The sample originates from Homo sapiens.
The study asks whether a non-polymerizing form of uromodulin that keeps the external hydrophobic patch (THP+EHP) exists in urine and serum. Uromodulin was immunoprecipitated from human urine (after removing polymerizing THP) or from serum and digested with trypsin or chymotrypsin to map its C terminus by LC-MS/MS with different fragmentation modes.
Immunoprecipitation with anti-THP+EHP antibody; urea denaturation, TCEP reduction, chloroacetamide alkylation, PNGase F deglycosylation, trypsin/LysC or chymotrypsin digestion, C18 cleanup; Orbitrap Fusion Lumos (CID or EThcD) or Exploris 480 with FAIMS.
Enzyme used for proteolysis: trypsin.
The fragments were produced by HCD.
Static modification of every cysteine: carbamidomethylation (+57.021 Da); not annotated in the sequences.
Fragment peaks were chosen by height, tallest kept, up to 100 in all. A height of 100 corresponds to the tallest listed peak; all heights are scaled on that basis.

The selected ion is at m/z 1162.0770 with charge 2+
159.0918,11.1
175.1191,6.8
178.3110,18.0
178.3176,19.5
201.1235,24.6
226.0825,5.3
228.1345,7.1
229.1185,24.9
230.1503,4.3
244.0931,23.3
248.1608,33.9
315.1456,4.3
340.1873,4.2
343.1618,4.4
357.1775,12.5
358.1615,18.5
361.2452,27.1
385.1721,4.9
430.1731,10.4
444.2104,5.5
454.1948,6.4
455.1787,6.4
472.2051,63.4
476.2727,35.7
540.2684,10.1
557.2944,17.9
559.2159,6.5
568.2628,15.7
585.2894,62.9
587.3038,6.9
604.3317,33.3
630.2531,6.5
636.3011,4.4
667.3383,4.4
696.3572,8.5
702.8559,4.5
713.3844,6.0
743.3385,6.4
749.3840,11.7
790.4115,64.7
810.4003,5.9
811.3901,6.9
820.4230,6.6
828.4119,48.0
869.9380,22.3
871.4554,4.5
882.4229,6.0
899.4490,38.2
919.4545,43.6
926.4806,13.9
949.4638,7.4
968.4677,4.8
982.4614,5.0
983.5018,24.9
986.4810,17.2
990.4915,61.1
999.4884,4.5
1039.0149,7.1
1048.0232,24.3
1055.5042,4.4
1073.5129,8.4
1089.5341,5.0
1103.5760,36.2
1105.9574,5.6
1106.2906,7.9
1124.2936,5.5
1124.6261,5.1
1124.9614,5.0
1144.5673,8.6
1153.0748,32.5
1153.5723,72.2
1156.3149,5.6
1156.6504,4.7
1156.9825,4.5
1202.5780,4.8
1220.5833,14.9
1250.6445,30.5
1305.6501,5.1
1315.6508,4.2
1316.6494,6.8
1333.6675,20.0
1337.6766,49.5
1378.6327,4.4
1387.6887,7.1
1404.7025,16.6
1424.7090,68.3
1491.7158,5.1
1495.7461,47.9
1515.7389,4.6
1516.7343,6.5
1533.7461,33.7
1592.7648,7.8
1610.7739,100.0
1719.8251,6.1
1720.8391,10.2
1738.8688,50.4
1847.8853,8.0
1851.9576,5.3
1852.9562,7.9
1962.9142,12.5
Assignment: DIENLKDASSFLAEWQN(deam)ITK
Match confidence: very strong, 99%
Modifications: deamidation on N17
Formula: C103H159N25O36
Calculated mass: 2322.1380 Da
Matched intensity: 89%
Cleavages seen: 17 of 19
Protein: Amino acid transporter heavy chain SLC3A2 (SLC3A2, P08195)
Organism: Homo sapiens
Observed mass: 2322.139 Da
Residues the ladder does not order: D1-I2, T19-K20
Peaks accounted for:
Imm-W	159.0918
a2	201.1235
internal EN-H2O	226.0825
internal NL	228.1345
b2	229.1185
y2-H2O	230.1503
internal EN	244.0931
y2	248.1608
internal WQ	315.1456
internal IEN	357.1775
b3	358.1615
y3	361.2452
internal WQN(deam)	430.1731
a4	444.2104
b4-H2O	454.1948
b4-NH3	455.1787
b4	472.2051
y4	476.2727
a5	557.2944
internal EWQN(deam)	559.2159
b5-NH3	568.2628
b5	585.2894
y5-NH3	587.3038
y5	604.3317
b12²⁺	667.3383
b6-NH3	696.3572
b13²⁺	702.8559
b6	713.3844
y6	790.4115
b7-H2O	810.4003
b7-NH3	811.3901
b7	828.4119
y15²⁺	869.9380
a8	871.4554
b8-NH3	882.4229
b8	899.4490
y7	919.4545
y16²⁺	926.4806
b9-H2O	968.4677
y17²⁺	983.5018
b9	986.4810
y8	990.4915
y18-H2O²⁺	1039.0149
y18²⁺	1048.0232
b10-H2O	1055.5042
b10	1073.5129
y9	1103.5760
precursor-H2O²⁺	1153.0748
precursor-NH3²⁺	1153.5723
b11-H2O	1202.5780
b11	1220.5833
y10	1250.6445
b12-H2O	1315.6508
b12-NH3	1316.6494
b12	1333.6675
y11	1337.6766
b13-NH3	1387.6887
b13	1404.7025
y12	1424.7090
y13	1495.7461
b14-H2O	1515.7389
b14-H2O 13C	1516.7343
b14	1533.7461
y14-H2O	1592.7648
y14	1610.7739
b15	1719.8251
b15 13C	1720.8391
y15	1738.8688
b16	1847.8853
y16	1851.9576
y16 13C	1852.9562
b17	1962.9142